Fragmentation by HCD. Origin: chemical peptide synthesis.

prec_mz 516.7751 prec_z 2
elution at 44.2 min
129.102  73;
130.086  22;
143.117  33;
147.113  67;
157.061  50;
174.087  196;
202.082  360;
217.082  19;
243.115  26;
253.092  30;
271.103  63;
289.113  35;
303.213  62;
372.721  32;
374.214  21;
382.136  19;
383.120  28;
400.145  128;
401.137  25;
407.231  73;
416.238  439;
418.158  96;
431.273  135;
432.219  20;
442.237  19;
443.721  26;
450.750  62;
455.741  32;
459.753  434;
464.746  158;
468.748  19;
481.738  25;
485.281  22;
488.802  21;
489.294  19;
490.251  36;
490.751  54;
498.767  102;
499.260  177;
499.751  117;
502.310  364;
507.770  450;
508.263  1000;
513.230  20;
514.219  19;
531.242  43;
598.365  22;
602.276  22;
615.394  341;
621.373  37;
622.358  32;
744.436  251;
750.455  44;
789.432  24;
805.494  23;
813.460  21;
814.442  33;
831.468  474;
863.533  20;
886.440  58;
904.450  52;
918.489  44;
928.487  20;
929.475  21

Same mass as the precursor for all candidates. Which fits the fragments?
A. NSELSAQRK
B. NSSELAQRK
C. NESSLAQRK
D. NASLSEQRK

It's B: NSSELAQRK.

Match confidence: secure
Marked peaks: 508.263 (parent-NH3++), 831.468 (y7+), 507.770 (parent-H2O++), 416.238 (y7++), 459.753 (y8++), 502.310 (y4+), 202.082 (b2+), 615.394 (y5+), 744.436 (y6+), 174.087 (a2+), 431.273 (y3+), 400.145 (b4-H2O+), 418.158 (b4+), 407.231 (y7-H2O++), 129.102 (y1-H2O+), 147.113 (y1+), 271.103 (b3-H2O+), 450.750 (y8-H2O++), 303.213 (y2+), 886.440 (b8+), 918.489 (y8+), 531.242 (b5+), 289.113 (b3+), 814.442 (y7-NH3+), 372.721 (y6++), 443.721 (b8++), 401.137 (b4-NH3+), 130.086 (y1-NH3+), 485.281 (y4-NH3+), 602.276 (b6+), 598.365 (y5-NH3+), 813.460 (y7-H2O+), 513.230 (b5-H2O+), 514.219 (b5-NH3+), 217.082 (internal-SE)